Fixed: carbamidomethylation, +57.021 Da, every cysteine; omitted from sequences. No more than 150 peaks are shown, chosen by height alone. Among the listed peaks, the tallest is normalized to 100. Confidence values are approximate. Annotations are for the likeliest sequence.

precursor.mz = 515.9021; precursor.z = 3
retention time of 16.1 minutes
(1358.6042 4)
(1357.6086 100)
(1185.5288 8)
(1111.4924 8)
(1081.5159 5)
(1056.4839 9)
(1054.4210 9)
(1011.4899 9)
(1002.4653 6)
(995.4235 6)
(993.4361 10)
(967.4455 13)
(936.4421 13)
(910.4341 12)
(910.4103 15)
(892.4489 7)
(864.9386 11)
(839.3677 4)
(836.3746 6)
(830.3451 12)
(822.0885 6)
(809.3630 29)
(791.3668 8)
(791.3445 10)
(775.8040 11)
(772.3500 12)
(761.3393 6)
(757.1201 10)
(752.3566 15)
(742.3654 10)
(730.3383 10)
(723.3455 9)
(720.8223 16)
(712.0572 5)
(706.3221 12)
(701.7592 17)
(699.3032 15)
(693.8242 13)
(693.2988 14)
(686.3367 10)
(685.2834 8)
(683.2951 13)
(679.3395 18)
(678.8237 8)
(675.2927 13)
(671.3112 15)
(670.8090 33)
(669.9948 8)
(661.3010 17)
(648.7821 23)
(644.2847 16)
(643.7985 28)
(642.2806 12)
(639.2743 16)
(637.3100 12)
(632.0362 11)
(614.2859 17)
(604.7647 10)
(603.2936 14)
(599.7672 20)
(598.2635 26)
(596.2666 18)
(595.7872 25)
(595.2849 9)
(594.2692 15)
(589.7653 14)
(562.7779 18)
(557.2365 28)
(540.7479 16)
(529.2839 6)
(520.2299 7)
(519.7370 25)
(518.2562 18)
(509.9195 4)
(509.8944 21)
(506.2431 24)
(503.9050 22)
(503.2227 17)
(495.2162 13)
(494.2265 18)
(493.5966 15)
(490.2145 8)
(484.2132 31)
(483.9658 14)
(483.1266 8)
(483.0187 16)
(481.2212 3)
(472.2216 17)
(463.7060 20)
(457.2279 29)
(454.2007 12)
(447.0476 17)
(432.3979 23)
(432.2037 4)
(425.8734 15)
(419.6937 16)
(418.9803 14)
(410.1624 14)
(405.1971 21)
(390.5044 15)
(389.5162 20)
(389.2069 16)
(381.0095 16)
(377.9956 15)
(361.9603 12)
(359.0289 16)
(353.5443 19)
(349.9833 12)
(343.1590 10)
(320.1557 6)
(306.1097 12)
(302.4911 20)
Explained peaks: 343.1590 -> b4-H2O | 405.1971 -> y7^2 | 457.2279 -> y4 | 490.2145 -> internal SQHH | 506.2431 -> y9^2 | 509.8944 -> p-H2O^3 | 540.7479 -> y10-H2O^2 | 604.7647 -> b12-H2O^2 | 643.7985 -> y12^2 | 661.3010 -> b13-H2O^2 | 670.8090 -> y13-NH3^2 | 671.3112 -> y13-NH3^2 M+1 | 720.8223 -> y14-H2O^2 | 791.3668 -> y7-H2O | 809.3630 -> y7 | 910.4103 -> y8 | 1011.4899 -> y9 | 1185.5288 -> y11 | 1357.6086 -> y13 | 1358.6042 -> y13 M+1
Best candidate: STATSSTTSQHHIMG [0.99]
Explained intensity: 26%; Bond coverage: 7 of 14; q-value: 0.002; Organism: Caulobacter vibrioides; Order not fixed by the main ion series: S1-T2, S9-H11, H12-G15

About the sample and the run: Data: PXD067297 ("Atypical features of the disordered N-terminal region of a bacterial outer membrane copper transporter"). Sample source (organism): Caulobacter vibrioides NA1000. Sample conditions: strain: NA1000; medium: PYE. Proteins were proteolysed with trypsin. The data come from timsTOF Pro.